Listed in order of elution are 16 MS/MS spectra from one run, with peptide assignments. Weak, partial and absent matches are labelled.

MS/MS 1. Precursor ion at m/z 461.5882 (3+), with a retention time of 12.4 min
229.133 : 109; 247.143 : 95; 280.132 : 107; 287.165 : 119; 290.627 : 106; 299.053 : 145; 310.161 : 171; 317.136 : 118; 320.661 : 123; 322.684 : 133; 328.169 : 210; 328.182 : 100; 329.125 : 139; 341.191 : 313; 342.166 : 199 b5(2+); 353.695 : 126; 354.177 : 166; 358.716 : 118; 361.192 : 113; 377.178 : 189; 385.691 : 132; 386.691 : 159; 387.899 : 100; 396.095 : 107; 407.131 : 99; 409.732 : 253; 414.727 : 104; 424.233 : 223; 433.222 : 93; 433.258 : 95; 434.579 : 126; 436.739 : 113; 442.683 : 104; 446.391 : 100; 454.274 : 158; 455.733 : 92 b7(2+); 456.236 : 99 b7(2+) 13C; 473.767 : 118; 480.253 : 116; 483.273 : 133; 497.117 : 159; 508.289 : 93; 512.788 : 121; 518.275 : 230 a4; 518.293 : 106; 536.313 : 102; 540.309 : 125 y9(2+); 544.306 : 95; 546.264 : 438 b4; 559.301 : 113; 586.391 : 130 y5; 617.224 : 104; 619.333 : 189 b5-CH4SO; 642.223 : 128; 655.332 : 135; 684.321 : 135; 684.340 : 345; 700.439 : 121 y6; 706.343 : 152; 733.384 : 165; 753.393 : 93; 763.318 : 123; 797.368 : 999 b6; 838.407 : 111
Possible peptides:
1) M[Oxidation]RELHNLVVQK, 0.85
Mass error: -5.2 ppm; Explained intensity: 26%; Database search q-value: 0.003; Order not fixed by the main ion series: M1-R2, E3-L4, V8-K11

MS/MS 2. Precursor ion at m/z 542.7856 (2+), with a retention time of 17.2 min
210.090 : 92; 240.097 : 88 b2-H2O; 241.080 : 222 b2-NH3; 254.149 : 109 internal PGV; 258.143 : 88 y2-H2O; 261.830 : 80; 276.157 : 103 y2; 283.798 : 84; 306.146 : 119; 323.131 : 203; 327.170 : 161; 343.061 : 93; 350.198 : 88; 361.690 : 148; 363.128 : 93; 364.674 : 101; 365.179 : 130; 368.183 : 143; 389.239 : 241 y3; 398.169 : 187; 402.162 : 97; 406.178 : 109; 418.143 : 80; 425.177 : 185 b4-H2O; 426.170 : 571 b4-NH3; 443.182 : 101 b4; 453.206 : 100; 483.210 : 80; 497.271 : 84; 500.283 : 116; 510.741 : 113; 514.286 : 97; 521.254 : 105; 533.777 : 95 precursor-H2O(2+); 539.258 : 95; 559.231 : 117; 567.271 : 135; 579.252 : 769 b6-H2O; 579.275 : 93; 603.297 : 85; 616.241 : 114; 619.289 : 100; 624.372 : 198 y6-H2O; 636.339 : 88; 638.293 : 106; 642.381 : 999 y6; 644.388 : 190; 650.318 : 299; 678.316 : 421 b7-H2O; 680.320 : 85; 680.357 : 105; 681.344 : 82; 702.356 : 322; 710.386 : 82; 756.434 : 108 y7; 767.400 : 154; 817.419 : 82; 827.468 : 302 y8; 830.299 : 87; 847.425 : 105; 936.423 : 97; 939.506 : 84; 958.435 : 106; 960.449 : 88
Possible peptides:
1) QEANPGVLEK, 0.99
Mass error: +0.6 ppm; Explained intensity: 45%; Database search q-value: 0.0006; Order not fixed by the main ion series: Q1-E2, P5-V7, E9-K10

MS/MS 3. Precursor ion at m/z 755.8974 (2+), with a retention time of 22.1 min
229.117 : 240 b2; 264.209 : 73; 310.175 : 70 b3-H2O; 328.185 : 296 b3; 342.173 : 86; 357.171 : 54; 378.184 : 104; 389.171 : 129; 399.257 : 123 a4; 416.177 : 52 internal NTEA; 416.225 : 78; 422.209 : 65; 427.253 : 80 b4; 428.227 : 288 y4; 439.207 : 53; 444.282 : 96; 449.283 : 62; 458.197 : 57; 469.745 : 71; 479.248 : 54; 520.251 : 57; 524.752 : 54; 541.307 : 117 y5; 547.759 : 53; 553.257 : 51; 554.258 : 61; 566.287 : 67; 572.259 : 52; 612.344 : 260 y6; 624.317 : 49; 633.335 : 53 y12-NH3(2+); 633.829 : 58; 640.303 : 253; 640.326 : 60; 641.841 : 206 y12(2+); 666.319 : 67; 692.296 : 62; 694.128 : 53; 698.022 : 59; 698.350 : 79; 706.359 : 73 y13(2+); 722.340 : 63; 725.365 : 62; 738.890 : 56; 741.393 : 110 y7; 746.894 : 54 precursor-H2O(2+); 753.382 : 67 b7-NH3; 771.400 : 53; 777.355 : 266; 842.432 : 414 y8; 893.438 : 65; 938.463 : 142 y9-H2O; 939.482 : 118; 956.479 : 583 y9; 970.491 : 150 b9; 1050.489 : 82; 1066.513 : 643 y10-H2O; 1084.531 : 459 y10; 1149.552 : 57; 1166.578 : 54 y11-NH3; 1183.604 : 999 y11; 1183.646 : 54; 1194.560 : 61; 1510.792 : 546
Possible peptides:
1) VEVVQNTEALHSGK, 0.99
Mass error: +1.0 ppm; Explained intensity: 61%; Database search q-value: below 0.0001; Order not fixed by the main ion series: H11-K14

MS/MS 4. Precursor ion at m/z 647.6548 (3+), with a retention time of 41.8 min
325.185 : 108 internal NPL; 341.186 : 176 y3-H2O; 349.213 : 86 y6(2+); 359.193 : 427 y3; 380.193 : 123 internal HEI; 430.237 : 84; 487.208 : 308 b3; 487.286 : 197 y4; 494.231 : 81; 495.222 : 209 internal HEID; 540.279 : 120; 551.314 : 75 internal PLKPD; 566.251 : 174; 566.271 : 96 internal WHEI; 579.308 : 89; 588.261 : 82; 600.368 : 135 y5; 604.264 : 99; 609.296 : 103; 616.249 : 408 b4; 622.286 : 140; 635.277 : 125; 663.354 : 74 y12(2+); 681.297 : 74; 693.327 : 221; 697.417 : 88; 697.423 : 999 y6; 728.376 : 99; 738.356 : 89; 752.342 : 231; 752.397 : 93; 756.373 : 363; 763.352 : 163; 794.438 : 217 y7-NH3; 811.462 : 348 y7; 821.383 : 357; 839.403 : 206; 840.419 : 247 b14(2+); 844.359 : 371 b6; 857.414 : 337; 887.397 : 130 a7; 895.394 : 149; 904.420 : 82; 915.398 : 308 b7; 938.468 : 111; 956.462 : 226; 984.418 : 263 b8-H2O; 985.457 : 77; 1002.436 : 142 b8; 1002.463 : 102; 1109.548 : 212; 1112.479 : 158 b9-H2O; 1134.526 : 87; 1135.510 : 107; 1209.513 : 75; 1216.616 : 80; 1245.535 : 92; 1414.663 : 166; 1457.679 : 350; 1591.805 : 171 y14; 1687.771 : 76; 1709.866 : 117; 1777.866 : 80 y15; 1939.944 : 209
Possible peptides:
1) YWHEIDASQNPLKPDK, 0.99
Mass error: -0.1 ppm; Explained intensity: 51%; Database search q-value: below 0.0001; Protein match: Complement C5 (C5, A0A674CVF2); Order not fixed by the main ion series: I5-D6, D15-K16

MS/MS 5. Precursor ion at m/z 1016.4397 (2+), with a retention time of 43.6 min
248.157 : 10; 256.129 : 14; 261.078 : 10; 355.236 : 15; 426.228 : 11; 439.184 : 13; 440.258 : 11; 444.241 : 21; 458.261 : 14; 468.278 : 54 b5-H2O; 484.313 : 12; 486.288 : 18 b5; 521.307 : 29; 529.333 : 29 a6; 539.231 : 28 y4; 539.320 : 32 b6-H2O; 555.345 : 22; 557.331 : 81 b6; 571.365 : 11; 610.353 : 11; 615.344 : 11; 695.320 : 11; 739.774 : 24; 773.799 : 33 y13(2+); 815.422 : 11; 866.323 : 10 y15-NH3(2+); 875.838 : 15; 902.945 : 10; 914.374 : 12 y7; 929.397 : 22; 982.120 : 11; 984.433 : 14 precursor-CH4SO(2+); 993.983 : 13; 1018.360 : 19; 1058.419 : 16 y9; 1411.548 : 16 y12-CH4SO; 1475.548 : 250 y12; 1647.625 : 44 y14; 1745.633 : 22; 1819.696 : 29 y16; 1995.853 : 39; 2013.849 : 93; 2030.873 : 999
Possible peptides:
1) IVATTAPC[Carbamidomethyl]C[Carbamidomethyl]SGDM[Oxidation]ITC[Carbamidomethyl]MK, 0.85
Mass error: +2.2 ppm; Explained intensity: 31%; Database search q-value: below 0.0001; Order not fixed by the main ion series: I1-V2, A3-T4, P7-C9, S10-G11, D12-I14, T15-K18

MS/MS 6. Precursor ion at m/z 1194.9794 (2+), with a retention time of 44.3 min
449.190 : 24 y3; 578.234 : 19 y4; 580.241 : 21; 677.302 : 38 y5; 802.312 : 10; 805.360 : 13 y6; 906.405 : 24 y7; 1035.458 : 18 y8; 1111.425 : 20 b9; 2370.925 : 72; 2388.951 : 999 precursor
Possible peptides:
1) C[Carbamidomethyl]ALEDETYEDGAETQVEC[Carbamidomethyl]NR, 0.90
Mass error: -1.6 ppm; Explained intensity: 92%; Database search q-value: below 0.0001; Order not fixed by the main ion series: C1-E9, D10-A12, C18-R20

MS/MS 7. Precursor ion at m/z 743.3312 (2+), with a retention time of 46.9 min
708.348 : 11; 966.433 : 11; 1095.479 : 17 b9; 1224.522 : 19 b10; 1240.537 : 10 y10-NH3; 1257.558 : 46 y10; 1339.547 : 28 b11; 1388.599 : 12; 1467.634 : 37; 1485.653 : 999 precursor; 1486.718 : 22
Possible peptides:
1) MPMDRYAVMEDK, 0.90
Mass error: +1.1 ppm; Explained intensity: 92%; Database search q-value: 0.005; Protein match: Rhotekin a (RTKN, A0A673YZE2); Order not fixed by the main ion series: M1-P2, M3-M9

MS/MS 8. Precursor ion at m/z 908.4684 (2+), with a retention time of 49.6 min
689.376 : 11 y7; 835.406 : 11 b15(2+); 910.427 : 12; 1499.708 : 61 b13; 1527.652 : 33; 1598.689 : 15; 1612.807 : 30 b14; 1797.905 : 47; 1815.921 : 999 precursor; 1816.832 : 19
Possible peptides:
1) RVEETHFIDLSGDIGK, 0.90
Mass error: +3.3 ppm; Explained intensity: 90%; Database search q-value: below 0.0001; Protein match: Complement C4B (Chido/Rodgers blood group) (c4b, A0A674E8Q3); Order not fixed by the main ion series: R1-D9, L10-D13

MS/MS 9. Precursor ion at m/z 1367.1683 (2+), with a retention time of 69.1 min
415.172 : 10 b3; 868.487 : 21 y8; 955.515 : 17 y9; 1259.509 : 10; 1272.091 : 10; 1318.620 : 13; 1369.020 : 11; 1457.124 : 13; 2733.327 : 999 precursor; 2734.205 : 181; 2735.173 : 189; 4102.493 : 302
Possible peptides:
1) NYHYVIC[Carbamidomethyl]SDLQAQSVSPPAELSVR, 0.60

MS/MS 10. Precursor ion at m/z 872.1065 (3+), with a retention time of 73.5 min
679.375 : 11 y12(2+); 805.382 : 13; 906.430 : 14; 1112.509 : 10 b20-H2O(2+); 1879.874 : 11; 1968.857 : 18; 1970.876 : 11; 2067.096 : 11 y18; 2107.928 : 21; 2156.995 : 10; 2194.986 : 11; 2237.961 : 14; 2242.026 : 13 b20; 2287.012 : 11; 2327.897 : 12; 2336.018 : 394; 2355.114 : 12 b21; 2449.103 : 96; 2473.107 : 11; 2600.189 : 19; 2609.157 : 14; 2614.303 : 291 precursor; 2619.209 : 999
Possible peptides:
1) [Gln->pyro-Glu]-QPDSHPIQWNAPASSHITQYILK, 0.60

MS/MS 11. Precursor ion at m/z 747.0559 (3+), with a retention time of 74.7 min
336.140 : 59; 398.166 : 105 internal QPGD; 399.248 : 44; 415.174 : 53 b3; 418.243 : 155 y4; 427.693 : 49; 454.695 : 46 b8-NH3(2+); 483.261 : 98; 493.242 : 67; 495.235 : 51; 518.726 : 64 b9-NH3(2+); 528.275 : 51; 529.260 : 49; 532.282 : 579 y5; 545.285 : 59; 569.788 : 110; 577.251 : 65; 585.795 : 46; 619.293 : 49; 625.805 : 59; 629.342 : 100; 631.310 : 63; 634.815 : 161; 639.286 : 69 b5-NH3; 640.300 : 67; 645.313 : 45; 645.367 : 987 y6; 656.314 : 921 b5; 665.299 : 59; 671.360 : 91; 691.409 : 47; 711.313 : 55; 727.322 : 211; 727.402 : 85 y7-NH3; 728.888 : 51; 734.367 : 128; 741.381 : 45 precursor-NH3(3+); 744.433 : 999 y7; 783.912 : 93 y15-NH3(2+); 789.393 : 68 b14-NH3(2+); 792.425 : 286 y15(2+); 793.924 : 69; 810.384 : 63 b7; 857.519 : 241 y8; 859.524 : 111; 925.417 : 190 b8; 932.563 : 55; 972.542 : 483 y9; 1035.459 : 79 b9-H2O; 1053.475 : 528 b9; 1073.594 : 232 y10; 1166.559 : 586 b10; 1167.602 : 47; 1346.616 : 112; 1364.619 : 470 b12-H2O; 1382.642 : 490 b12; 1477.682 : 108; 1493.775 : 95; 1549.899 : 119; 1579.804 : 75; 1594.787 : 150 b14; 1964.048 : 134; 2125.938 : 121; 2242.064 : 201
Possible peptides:
1) YNHLQPGDQLTDIVLNVSGR, 0.99
Mass error: +2.9 ppm; Explained intensity: 72%; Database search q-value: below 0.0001; Order not fixed by the main ion series: Y1-H3, L4-Q5, P6-G7, V17-R20

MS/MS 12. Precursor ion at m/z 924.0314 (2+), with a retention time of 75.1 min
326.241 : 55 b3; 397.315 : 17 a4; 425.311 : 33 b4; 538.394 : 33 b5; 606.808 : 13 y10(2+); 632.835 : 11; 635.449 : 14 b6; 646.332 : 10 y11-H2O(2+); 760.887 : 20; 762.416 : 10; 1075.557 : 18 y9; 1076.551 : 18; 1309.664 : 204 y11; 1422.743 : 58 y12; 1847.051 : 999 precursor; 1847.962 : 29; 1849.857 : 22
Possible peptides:
1) VLLVIPHPQYNIDGLR, 0.90
Mass error: +0.9 ppm; Explained intensity: 93%; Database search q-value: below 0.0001; Order not fixed by the main ion series: V1-L3, P8-R16

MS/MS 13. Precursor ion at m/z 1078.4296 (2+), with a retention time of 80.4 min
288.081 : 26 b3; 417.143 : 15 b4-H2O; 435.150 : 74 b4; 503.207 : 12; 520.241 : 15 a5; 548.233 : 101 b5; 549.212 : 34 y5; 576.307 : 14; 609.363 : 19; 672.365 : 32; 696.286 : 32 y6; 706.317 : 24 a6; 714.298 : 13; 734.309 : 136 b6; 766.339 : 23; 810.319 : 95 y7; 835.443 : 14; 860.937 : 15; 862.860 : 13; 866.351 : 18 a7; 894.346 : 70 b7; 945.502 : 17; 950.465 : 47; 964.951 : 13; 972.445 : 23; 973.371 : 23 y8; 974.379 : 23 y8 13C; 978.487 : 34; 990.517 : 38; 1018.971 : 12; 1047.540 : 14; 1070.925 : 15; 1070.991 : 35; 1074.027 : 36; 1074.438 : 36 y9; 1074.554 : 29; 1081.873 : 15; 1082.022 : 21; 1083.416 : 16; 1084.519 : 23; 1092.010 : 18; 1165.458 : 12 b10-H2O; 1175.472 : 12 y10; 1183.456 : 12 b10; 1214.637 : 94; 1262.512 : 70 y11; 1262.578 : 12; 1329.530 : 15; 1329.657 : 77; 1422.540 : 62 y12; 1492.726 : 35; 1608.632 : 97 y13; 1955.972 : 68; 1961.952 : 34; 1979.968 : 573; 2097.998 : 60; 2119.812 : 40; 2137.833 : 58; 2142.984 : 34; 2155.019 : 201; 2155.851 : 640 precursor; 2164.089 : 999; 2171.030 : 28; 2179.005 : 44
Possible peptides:
1) DDGFLWC[Carbamidomethyl]STTYNFDDDGK, 0.99
Mass error: -1.4 ppm; Explained intensity: 36%; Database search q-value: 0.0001; Order not fixed by the main ion series: D1-G3, D14-K18

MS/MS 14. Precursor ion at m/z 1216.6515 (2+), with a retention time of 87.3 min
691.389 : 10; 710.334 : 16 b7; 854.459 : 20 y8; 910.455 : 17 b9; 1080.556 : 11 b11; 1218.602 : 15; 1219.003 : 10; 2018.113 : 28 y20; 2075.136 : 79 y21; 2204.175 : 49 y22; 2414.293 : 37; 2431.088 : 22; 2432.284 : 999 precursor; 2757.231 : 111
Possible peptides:
1) EVEGPTPTVGLQLSGLYSGSSLLK, 0.90
Mass error: +1.6 ppm; Explained intensity: 86%; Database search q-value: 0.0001; Protein match: Ig-like domain-containing protein (A0A673XIA4); Order not fixed by the main ion series: E1-V2, P5-P7, T8-V9, G10-L11, Q12-L16, Y17-K24

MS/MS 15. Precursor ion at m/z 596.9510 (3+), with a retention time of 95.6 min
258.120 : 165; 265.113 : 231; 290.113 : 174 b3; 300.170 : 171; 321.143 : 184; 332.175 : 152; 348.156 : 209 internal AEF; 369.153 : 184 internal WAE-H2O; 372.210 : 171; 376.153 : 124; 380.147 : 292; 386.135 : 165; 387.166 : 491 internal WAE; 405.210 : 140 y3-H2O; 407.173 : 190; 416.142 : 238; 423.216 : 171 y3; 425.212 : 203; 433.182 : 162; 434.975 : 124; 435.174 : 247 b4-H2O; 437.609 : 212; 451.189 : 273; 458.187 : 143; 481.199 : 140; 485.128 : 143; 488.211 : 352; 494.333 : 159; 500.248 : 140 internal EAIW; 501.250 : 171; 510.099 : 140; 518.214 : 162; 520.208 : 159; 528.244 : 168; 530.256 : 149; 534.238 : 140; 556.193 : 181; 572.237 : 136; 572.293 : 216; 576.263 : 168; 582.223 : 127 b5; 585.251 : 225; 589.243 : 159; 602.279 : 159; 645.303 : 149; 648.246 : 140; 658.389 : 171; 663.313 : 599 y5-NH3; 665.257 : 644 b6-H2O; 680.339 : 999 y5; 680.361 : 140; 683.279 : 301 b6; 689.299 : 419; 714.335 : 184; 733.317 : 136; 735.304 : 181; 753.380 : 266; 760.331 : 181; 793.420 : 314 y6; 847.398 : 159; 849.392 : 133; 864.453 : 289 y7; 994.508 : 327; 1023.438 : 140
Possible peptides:
1) MASYETIEAIWAEFK, 0.99
Mass error: -7.2 ppm; Explained intensity: 36%; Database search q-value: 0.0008; Protein match: Vitellogenin (LOC115192166, A0A674F724); Order not fixed by the main ion series: M1-S3, Y4-E5, I7-E8, W11-A12, E13-K15

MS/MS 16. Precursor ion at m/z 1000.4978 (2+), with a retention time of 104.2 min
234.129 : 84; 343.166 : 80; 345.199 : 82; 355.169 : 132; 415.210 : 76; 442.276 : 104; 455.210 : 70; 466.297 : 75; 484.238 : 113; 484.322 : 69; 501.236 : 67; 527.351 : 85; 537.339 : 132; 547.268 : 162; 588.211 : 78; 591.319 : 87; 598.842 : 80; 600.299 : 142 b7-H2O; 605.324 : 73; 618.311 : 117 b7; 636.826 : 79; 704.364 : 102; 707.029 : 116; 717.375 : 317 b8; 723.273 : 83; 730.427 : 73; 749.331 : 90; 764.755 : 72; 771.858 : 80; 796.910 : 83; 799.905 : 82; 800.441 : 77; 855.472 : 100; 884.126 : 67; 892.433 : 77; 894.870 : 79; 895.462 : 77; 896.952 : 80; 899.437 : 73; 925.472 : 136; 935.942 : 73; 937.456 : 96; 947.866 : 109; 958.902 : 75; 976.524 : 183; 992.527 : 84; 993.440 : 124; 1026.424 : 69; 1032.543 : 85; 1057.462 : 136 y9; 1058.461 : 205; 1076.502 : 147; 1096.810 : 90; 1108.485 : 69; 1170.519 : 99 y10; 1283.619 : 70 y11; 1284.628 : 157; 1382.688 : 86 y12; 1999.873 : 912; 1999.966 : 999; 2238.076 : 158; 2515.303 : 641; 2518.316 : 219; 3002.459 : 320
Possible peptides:
1) SSATSAIVLLDYDMDASIK, 0.60

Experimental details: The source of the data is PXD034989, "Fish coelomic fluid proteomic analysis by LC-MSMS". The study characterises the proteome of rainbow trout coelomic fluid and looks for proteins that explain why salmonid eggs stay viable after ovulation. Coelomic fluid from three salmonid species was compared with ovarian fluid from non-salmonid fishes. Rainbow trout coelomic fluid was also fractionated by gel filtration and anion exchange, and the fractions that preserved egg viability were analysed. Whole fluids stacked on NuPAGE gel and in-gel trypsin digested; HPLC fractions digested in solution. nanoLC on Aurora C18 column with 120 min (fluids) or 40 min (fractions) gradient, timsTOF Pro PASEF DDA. Peptides were generated by digestion with trypsin. Instrument: timsTOF Pro.